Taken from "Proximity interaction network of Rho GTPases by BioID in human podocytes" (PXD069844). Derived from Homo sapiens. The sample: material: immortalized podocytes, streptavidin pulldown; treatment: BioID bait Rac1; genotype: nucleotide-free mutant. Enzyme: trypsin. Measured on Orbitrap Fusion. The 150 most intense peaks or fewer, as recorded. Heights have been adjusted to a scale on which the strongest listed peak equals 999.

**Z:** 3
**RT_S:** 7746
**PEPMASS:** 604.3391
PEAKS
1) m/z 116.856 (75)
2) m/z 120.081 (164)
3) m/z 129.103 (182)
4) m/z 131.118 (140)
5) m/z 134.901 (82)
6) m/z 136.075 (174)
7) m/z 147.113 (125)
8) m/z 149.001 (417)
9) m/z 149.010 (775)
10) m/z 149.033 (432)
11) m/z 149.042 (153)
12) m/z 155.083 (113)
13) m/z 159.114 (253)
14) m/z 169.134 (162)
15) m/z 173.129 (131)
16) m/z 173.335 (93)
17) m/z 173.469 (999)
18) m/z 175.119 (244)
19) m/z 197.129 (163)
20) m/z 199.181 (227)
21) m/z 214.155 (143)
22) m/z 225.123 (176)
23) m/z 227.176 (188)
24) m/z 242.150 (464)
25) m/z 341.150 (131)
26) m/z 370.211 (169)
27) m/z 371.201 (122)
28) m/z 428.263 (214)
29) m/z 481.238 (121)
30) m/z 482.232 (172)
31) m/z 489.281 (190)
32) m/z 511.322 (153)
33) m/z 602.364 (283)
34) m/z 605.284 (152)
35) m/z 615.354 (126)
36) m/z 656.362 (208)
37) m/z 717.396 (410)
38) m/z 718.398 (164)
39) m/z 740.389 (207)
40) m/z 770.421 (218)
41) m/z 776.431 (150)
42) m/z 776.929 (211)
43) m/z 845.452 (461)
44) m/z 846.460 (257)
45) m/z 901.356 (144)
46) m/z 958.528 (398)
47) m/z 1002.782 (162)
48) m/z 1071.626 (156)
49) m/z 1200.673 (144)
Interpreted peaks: [(175.119, "y1"), (489.281, "y3"), (602.364, "y4"), (717.396, "y5"), (845.452, "y6"), (958.528, "y7"), (1071.626, "y8"), (1200.673, "y9"), (242.150, "b2"), (370.211, "b3"), (740.389, "b6"), (656.362, "y10-NH3^2"), (776.431, "y12-H2O^2"), (776.929, "y12-NH3^2"), (225.123, "b2-NH3"), (214.155, "a2"), (718.398, "y5 M+1"), (846.460, "y6 M+1")]
Best candidate: IQQLQEILQDLQK(cm)R (more likely than not)
Neutral mass: 1809.995 Da